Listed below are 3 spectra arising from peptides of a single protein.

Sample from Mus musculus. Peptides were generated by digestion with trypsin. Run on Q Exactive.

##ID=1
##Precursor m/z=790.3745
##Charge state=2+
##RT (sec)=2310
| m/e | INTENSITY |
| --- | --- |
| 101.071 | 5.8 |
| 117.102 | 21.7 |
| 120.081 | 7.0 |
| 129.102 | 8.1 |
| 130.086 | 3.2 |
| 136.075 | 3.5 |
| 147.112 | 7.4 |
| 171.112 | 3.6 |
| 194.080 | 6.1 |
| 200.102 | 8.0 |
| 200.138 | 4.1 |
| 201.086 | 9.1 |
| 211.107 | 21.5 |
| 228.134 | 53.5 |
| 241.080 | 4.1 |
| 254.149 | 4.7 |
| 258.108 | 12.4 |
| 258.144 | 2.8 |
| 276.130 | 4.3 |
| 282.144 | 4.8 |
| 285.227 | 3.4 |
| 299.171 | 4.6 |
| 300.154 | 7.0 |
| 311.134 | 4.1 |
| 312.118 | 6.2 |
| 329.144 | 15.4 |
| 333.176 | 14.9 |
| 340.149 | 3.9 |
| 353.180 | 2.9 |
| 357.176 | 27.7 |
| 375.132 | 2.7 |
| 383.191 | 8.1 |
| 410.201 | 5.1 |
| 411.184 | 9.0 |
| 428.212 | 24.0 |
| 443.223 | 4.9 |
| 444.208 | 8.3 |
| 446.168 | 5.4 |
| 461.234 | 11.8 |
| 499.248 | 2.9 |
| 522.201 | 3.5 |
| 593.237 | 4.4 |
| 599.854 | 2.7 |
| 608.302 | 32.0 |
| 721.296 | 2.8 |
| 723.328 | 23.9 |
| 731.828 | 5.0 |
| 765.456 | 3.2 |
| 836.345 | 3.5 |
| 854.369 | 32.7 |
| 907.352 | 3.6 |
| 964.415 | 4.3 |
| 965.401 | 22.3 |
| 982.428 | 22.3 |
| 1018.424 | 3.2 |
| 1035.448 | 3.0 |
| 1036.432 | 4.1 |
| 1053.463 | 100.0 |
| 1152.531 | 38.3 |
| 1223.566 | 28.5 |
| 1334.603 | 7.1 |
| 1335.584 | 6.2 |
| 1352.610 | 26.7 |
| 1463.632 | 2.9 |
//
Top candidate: VQEAVAQMDFQGEK
Conf.: 99%
Fragment matches: 101.071 Imm-Q | 120.081 Imm-F | 129.102 y1-H2O | 130.086 y1-NH3 | 147.112 y1 | 171.112 internal AV | 200.102 internal AQ | 200.138 a2 | 201.086 internal EA | 211.107 b2-NH3 | 228.134 b2 | 258.108 internal QE | 258.144 y2-H2O | 282.144 internal EAV-H2O | 299.171 internal VAQ | 300.154 internal EAV | 311.134 internal QEA-H2O | 329.144 internal QEA | 333.176 y3 | 340.149 b3-NH3 | 357.176 b3 | 375.132 internal QMD | 410.201 b4-H2O | 411.184 b4-NH3 | 428.212 b4 | 443.223 y4-H2O | 444.208 y4-NH3 | 446.168 internal AQMD | 461.234 y4 | 522.201 internal QMDF | 608.302 y5 | 723.328 y6 | 731.828 y13-H2O++ | 854.369 y7 | 964.415 y8-H2O | 965.401 y8-NH3 | 982.428 y8 | 1035.448 y9-H2O | 1036.432 y9-NH3 | 1053.463 y9 | 1152.531 y10 | 1223.566 y11 | 1334.603 y12-H2O | 1335.584 y12-NH3 | 1352.610 y12 | 1463.632 y13-NH3

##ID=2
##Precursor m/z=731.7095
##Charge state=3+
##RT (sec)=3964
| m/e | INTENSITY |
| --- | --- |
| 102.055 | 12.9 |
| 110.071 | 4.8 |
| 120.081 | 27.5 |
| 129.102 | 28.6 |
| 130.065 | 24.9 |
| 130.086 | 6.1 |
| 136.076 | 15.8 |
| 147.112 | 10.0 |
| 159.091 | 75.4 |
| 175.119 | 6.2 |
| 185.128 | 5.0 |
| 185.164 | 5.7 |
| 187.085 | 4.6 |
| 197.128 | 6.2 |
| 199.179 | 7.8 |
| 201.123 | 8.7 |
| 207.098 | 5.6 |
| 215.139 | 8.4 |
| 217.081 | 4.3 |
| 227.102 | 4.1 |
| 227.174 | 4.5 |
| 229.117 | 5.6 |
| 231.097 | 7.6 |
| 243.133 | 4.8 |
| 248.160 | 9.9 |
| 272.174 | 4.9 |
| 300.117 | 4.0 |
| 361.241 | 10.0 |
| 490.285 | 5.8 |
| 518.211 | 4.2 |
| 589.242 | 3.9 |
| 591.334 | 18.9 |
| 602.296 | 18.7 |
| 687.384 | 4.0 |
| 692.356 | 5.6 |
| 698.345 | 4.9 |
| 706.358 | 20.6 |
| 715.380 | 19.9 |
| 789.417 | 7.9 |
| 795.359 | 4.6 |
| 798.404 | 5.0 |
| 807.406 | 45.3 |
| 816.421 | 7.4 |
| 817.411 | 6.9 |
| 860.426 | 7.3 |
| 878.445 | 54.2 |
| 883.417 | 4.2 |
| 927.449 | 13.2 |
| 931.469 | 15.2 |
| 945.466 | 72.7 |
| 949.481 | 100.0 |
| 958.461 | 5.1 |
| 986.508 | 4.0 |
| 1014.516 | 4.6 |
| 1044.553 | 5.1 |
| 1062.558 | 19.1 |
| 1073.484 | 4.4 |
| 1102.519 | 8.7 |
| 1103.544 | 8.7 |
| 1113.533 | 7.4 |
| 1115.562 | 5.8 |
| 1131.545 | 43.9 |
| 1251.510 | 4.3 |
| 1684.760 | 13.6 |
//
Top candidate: KEMNVLTEWLAATDTELTK
Conf.: 99%
Fragment matches: 102.055 Imm-E | 129.102 y1-H2O | 130.086 y1-NH3 | 147.112 y1 | 159.091 Imm-W | 185.128 internal LA | 197.128 internal LT-H2O | 215.139 internal LT | 217.081 internal TD | 231.097 internal TE | 243.133 internal EL | 248.160 y2 | 361.241 y3 | 490.285 y4 | 591.334 y5 | 602.296 b5 | 687.384 a6 | 698.345 b6-NH3 | 706.358 y6 | 715.380 b6 | 798.404 b7-H2O | 807.406 y7 | 816.421 b7 | 860.426 y8-H2O | 878.445 y8 | 927.449 b8-H2O | 931.469 y9-H2O | 945.466 b8 | 949.481 y9 | 1044.553 y10-H2O | 1062.558 y10 | 1103.544 a9 | 1113.533 b9-H2O | 1131.545 b9

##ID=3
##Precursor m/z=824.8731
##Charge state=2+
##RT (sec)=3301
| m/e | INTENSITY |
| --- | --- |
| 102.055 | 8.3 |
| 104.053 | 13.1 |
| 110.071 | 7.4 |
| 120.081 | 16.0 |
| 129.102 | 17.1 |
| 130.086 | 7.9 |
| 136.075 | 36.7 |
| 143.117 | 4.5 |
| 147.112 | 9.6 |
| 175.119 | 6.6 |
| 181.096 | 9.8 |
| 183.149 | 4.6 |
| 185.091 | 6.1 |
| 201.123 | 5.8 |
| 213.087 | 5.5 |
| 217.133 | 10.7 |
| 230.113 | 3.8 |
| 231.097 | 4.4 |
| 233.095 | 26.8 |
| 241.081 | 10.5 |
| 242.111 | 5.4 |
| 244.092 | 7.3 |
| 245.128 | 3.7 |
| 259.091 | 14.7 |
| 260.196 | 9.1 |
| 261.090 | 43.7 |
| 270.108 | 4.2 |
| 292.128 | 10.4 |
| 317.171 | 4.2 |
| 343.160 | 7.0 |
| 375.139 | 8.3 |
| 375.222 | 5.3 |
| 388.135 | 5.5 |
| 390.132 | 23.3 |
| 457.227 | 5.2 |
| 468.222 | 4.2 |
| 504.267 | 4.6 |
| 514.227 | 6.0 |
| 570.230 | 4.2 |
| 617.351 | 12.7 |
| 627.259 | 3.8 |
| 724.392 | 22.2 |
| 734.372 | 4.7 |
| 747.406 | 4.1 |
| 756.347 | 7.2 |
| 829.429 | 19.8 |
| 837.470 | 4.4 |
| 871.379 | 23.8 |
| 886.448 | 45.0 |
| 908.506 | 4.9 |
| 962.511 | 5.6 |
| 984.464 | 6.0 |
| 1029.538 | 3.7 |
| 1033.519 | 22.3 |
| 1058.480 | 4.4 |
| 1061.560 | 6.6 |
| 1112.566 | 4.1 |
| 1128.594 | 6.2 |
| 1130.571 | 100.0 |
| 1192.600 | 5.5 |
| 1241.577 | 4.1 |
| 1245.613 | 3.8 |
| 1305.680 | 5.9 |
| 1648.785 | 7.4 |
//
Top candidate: MEEEPFGPDLEDLK
Conf.: 99%
Fragment matches: 102.055 Imm-E | 104.053 Imm-M | 120.081 Imm-F | 129.102 y1-H2O | 130.086 y1-NH3 | 147.112 y1 | 185.091 internal PD-CO | 213.087 internal PD | 217.133 internal PF-CO | 231.097 internal EE-CO | 233.095 a2 | 241.081 internal EE-H2O | 245.128 internal PF | 259.091 internal EE | 260.196 y2 | 261.090 b2 | 270.108 internal GPD | 375.222 y3 | 388.135 internal EEE | 390.132 b3 | 504.267 y4 | 514.227 internal PFGPD | 617.351 y5 | 829.429 y7 | 886.448 y8 | 1033.519 y9 | 1112.566 y10-H2O | 1130.571 y10

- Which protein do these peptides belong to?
  Dystrophin (Dmd, P11531).